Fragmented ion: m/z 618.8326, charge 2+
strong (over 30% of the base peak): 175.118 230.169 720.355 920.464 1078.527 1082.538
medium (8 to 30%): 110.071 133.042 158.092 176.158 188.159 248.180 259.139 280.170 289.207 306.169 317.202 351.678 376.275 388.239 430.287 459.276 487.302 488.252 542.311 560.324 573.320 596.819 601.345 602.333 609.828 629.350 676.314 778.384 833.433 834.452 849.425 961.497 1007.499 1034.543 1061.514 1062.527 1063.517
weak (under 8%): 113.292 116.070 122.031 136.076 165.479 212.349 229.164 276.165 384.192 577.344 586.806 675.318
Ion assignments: 175.12 is y1, 276.17 is y2, 778.38 is y6, 849.43 is y7, 920.46 is y8, 317.20 is b1, 388.24 is b2, 459.28 is b3, 560.32 is b4, 720.36 is b5, 833.43 is b6, 961.50 is b7, 158.09 is y1-NH3, 259.14 is y2-NH3, 542.31 is b4-H2O, 289.21 is a1, 609.83 is prec-H2O++, 133.04 is Imm-C(cam), 230.17 is intact tag
Peptide: (+229.16)-SAATC(+57.02)LQTR
Match probability: 99%
Close rivals: none found
Chemical formula: C47[13C]4H90N15[15N]O17S
Error: +0.9 ppm
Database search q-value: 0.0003
Measured neutral mass: 1235.651 Da
Order not fixed by the main ion series: none

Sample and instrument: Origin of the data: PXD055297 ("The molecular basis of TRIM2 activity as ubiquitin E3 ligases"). The study covers Homo sapiens and Mus musculus. The protease used was trypsin. Dissociation method: HCD.